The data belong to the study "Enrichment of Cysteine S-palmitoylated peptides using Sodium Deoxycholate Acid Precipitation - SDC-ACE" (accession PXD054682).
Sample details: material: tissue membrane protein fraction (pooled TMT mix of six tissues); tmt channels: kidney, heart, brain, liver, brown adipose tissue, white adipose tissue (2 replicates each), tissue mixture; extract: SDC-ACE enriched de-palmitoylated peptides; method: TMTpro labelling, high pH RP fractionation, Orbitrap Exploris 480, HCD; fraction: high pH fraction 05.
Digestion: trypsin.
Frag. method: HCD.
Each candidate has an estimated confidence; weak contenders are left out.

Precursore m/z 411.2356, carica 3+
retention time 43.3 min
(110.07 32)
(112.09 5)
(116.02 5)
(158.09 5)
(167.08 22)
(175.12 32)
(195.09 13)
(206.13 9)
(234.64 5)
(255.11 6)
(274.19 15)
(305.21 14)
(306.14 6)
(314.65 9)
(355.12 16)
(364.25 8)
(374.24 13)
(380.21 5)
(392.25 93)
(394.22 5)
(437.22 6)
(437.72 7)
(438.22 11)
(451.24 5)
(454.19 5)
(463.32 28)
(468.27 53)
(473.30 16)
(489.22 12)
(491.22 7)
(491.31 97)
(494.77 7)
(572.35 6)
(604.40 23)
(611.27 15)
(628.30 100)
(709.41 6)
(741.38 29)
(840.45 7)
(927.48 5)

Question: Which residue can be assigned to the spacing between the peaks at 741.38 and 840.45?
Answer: That is a gap of 99.07, so it matches valine (V) (residue mass 99.07).

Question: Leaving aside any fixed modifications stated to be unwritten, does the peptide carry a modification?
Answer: Yes. To report: a TMTpro tag on the N-terminus and carbamidomethylation on C4.

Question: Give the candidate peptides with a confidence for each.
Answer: [TMTpro]-SVLC[Carbamidomethyl]GHVR
Confidence: very strong, 99%

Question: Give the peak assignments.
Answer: 628.30 -> y5; 491.31 -> b2; 392.25 -> b1; 468.27 -> y4; 175.12 -> y1; 110.07 -> imm(H); 741.38 -> y6; 463.32 -> a2; 604.40 -> b3; 355.12 -> internal C[Carbamidomethyl]GH; 473.30 -> b2-H2O; 611.27 -> y5-NH3; 274.19 -> y2; 305.21 -> intact tag; 195.09 -> internal GH; 206.13 -> y3^2+; 314.65 -> y5^2+; 364.25 -> a1; 840.45 -> y7; 306.14 -> y5-NH3^2+; 158.09 -> y1-NH3; 451.24 -> y4-NH3; 394.22 -> y3-NH3; 234.64 -> y4^2+; 112.09 -> imm(R-NH3); 454.19 -> internal C[Carbamidomethyl]GHV

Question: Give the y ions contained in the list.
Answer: y1, y2, y3, y4, y5, y6 and y7.

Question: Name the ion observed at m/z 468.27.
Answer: The ion at m/z 468.27 is y4, corresponding to the last 4 residues (GHVR), charge 1+.